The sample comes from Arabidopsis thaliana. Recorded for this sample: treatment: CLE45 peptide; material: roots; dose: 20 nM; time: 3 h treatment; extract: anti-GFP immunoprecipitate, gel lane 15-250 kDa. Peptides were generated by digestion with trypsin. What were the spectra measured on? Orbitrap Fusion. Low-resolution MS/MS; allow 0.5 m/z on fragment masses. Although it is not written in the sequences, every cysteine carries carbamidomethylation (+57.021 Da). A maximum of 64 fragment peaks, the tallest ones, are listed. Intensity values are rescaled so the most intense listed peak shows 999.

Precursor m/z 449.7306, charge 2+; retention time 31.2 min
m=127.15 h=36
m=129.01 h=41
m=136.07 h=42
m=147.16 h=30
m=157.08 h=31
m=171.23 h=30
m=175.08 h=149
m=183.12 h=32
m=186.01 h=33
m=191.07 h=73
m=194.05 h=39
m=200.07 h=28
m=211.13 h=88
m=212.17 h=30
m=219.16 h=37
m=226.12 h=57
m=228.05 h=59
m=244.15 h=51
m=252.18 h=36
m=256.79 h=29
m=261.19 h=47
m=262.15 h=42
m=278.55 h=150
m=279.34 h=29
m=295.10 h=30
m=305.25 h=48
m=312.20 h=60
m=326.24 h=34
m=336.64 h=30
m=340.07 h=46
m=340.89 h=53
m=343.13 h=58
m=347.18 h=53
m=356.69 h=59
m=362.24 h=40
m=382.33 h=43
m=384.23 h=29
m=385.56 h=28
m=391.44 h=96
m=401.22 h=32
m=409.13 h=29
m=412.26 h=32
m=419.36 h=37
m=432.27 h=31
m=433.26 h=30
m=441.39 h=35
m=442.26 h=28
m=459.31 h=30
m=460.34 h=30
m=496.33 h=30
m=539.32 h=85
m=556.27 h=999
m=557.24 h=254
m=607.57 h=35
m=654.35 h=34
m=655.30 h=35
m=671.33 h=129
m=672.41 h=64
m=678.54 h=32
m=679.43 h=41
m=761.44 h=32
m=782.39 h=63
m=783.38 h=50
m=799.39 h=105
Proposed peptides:
1. VQDPFHR [0.99]
PTMs: none | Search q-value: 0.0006 | Neutral mass: 897.447 Da
Annotated peaks:
m=127.15 h=36 (unknown)
m=129.01 h=41 (unknown)
m=136.07 h=42 (unknown)
m=147.16 h=30 (unknown)
m=157.08 h=31 (y1-H2O)
m=171.23 h=30 (unknown)
m=175.08 h=149 (y1)
m=183.12 h=32 (unknown)
m=186.01 h=33 (unknown)
m=191.07 h=73 (unknown)
m=194.05 h=39 (unknown)
m=200.07 h=28 (a2)
m=211.13 h=88 (b2-NH3)
m=212.17 h=30 (unknown)
m=219.16 h=37 (unknown)
m=226.12 h=57 (unknown)
m=228.05 h=59 (b2)
m=244.15 h=51 (unknown)
m=252.18 h=36 (unknown)
m=256.79 h=29 (unknown)
m=261.19 h=47 (unknown)
m=262.15 h=42 (unknown)
m=278.55 h=150 (y4²⁺)
m=279.34 h=29 (unknown)
m=295.10 h=30 (y2-NH3)
m=305.25 h=48 (unknown)
m=312.20 h=60 (y2)
m=326.24 h=34 (unknown)
m=336.64 h=30 (unknown)
m=340.07 h=46 (unknown)
m=340.89 h=53 (unknown)
m=343.13 h=58 (b3)
m=347.18 h=53 (unknown)
m=356.69 h=59 (unknown)
m=362.24 h=40 (unknown)
m=382.33 h=43 (unknown)
m=384.23 h=29 (unknown)
m=385.56 h=28 (unknown)
m=391.44 h=96 (y6-H2O²⁺)
m=401.22 h=32 (unknown)
m=409.13 h=29 (unknown)
m=412.26 h=32 (unknown)
m=419.36 h=37 (unknown)
m=432.27 h=31 (unknown)
m=433.26 h=30 (unknown)
m=441.39 h=35 (unknown)
m=442.26 h=28 (unknown)
m=459.31 h=30 (y3)
m=460.34 h=30 (unknown)
m=496.33 h=30 (unknown)
m=539.32 h=85 (y4-NH3)
m=556.27 h=999 (y4)
m=557.24 h=254 (y4+i)
m=607.57 h=35 (unknown)
m=654.35 h=34 (unknown)
m=655.30 h=35 (unknown)
m=671.33 h=129 (y5)
m=672.41 h=64 (y5+i)
m=678.54 h=32 (unknown)
m=679.43 h=41 (unknown)
m=761.44 h=32 (unknown)
m=782.39 h=63 (unknown)
m=783.38 h=50 (unknown)
m=799.39 h=105 (y6)